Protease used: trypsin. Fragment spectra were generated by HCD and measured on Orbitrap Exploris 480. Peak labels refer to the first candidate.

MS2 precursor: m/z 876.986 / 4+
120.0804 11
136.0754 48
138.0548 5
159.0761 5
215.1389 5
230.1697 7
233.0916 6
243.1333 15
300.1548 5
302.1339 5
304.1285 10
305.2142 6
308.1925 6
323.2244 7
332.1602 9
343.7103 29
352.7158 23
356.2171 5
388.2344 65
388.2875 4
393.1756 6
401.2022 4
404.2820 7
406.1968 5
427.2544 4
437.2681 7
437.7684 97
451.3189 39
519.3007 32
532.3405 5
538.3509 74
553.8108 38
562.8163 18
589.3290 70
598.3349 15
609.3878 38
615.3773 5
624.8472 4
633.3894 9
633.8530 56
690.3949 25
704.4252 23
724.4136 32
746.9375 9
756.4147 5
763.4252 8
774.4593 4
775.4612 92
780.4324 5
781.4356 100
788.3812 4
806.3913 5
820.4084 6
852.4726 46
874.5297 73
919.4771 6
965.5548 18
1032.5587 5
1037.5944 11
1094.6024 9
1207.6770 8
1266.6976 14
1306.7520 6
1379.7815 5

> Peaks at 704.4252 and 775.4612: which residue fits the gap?
The gap amounts to 71.0360; the matching residue is alanine (A) at residue mass 71.0371.

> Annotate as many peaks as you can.
781.44  y5
775.46  b6
538.35  y2
874.53  b7
136.08  imm Y
852.47  y6
451.32  y1
609.39  y3
724.41  y4
704.43  b5
965.55  y7
243.13  internal LE
1266.70  b11
1037.59  b8
1094.60  y8
633.39  b4
1207.68  y9
763.43  y5-18
404.28  b1
305.21  whole tag
1306.75  y10
393.18  internal YSAA
159.08  internal SA
300.15  internal AEV
532.34  b3
1379.78  b12
615.38  b4-18
302.13  internal TAE
356.22  internal ILE
215.14  internal LT
406.20  internal LEY
427.25  internal AILE
401.20  internal TAEV

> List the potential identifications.
[TMTpro]-VGATAAVYSAAILEYLTAEVLELAGN[Deamidated]ASK[TMTpro]
Certainty: 99%
Competing matches: none

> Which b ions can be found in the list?
b1, b3, b4, b5, b6, b7, b8, b11 and b12.

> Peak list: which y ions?
y1, y2, y3, y4, y5, y6, y7, y8, y9 and y10.